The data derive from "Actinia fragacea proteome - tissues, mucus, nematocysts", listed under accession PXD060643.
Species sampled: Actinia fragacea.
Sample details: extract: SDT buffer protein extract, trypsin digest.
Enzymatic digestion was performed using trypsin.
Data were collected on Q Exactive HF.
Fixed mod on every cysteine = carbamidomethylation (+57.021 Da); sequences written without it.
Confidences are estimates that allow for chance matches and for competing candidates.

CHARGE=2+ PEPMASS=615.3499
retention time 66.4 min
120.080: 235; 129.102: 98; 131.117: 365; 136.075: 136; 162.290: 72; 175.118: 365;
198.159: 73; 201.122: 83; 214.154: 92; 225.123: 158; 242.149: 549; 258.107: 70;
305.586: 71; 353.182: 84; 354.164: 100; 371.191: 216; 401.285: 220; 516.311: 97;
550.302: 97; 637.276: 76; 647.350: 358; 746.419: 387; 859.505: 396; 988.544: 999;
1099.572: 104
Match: LQELVMDILR [0.99]
PTMs: none; Formula: C54H96N14O16S; Bond coverage: 7 of 9; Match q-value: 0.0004; Observed mass: 1228.685 Da
Assigned peaks:
| m/z | ion |
|---|---|
| 175.118 | y_1 |
| 214.154 | a_2 |
| 225.123 | b_2-NH3 |
| 242.149 | b_2 |
| 258.107 | internal-QE |
| 353.182 | b_3-H2O |
| 354.164 | b_3-NH3 |
| 371.191 | b_3 |
| 401.285 | y_3 |
| 516.311 | y_4 |
| 647.350 | y_5 |
| 746.419 | y_6 |
| 859.505 | y_7 |
| 988.544 | y_8 |
| 1099.572 | y_9-NH3 |